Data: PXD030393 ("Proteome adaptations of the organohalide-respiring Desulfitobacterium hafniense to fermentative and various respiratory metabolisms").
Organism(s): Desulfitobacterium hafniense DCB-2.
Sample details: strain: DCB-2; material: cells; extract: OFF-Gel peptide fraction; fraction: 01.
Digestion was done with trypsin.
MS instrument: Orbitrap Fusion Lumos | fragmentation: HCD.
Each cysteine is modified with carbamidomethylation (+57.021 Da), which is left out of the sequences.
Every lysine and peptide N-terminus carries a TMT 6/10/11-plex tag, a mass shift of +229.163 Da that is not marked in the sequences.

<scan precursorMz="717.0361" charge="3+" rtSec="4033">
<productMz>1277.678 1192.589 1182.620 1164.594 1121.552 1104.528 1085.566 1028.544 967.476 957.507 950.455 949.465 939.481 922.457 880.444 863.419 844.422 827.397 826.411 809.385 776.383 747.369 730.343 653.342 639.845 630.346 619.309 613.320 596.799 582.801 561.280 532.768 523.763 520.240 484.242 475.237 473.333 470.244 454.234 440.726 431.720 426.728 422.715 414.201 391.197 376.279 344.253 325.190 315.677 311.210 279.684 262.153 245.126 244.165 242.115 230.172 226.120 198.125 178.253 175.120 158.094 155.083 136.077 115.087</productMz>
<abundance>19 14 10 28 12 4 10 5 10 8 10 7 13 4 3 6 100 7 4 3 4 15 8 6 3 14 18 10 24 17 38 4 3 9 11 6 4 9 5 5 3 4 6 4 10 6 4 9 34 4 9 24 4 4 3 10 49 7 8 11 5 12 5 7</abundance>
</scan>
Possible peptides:
1. REDYSSPGALPQVEESR | 99%
Theoretical neutral mass: 2148.0650 Da
Precursor mass error: +10.0 ppm
Explained intensity: 86%
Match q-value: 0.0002
Residues whose order the peaks leave open: R1-D3, Y4-S5
Annotation: {"y1": 175.120, "y2": 262.153, "y3": 391.197, "y4": 520.240, "y5": 619.309, "y6": 747.369, "y7": 844.422, "y7(2+)": 422.715, "y8": 957.507, "y9": 1028.544, "y10": 1085.566, "y11": 1182.620, "b3": 630.346, "b3(2+)": 315.677, "b5": 880.444, "b5(2+)": 440.726, "b6": 967.476, "b6(2+)": 484.242, "b7(2+)": 532.768, "b8": 1121.552, "b8(2+)": 561.280, "b9": 1192.589, "b9(2+)": 596.799, "b10(2+)": 653.342, "y1-NH3": 158.094, "y2-NH3": 245.126, "y6-NH3": 730.343, "y7-H2O": 826.411, "y7-NH3": 827.397, "y7-NH3(2+)": 414.201, "y15-NH3(2+)": 809.385, "b3-NH3": 613.320, "b4-NH3": 776.383, "b5-NH3": 863.419, "b5-H2O(2+)": 431.720, "b6-H2O": 949.465, "b6-NH3": 950.455, "b6-H2O(2+)": 475.237, "b7-H2O(2+)": 523.763, "b8-NH3": 1104.528, "a6": 939.481, "a9": 1164.594, "internal PG": 155.083, "internal PQ-CO": 198.125, "internal PQ": 226.120, "internal SPG": 242.115, "internal PQV": 325.190, "internal PQVE": 454.234, "imm Y": 136.077, "whole tag": 230.172}